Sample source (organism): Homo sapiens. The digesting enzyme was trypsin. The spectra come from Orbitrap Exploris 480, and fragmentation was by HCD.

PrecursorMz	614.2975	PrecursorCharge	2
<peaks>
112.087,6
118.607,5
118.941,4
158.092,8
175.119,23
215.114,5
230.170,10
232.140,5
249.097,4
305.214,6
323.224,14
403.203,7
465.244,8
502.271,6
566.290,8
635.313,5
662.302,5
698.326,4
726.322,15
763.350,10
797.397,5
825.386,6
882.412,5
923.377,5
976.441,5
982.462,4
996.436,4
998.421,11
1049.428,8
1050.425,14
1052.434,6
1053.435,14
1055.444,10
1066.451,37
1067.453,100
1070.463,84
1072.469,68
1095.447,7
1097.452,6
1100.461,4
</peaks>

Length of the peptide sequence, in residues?
Length: 8 residues.

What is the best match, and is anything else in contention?
(tmtpro)-C(cam)TC(cam)VGNGR
Estimated confidence: high, 99%

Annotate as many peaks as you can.
112.087 immonium R-NH3, 158.092 y1-NH3+, 175.119 y1+, 215.114 y2-NH3+, 232.140 y2+, 305.214 cleaved tag, 403.203 y4+, 465.244 b1+, 502.271 y5+, 566.290 b2+, 662.302 y6+, 698.326 a3+, 726.322 b3+, 763.350 y7+, 797.397 a4+, 825.386 b4+, 882.412 b5+

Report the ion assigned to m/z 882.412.
The m/z 882.412 peak is b5+, meaning the first 5 residues (CTCVG), charge 1+.